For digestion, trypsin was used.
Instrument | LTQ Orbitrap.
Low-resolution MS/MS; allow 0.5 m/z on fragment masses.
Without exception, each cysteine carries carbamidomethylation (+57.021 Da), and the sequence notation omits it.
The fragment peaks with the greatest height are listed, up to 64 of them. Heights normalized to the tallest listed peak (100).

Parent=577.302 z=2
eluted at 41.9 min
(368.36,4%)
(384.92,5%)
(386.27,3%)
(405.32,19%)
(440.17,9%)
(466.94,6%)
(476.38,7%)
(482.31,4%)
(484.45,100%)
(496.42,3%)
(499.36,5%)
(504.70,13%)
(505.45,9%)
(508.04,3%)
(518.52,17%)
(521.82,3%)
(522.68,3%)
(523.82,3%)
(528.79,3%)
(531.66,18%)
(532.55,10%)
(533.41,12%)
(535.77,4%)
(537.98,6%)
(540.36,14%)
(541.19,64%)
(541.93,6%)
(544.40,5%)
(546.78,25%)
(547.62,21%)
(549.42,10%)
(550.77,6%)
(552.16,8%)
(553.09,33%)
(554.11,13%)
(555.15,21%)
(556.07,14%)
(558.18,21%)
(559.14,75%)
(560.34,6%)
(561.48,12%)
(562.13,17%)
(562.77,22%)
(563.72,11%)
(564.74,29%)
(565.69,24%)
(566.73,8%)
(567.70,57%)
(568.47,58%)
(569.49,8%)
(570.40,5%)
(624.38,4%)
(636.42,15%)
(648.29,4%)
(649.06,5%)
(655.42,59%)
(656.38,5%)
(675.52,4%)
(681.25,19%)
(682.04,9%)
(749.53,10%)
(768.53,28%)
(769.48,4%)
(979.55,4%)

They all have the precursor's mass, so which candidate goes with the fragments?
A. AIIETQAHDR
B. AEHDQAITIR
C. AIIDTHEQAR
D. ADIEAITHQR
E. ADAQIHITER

(E)
The b and y ion matches total 4 for A, 2 for B, 2 for C, 5 for D and 12 for E.

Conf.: confident
Fragment assignments: [(405.32, "y3"), (518.52, "y4"), (655.42, "y5"), (768.53, "y6"), (384.92, "y6^2"), (484.45, "y8^2"), (541.93, "y9^2"), (386.27, "b4"), (499.36, "b5"), (636.42, "b6"), (749.53, "b7"), (979.55, "b9"), (368.36, "b4-H2O"), (482.31, "b5-NH3"), (568.47, "precursor-H2O^2"), (656.38, "y5 isotope"), (769.48, "y6 isotope")]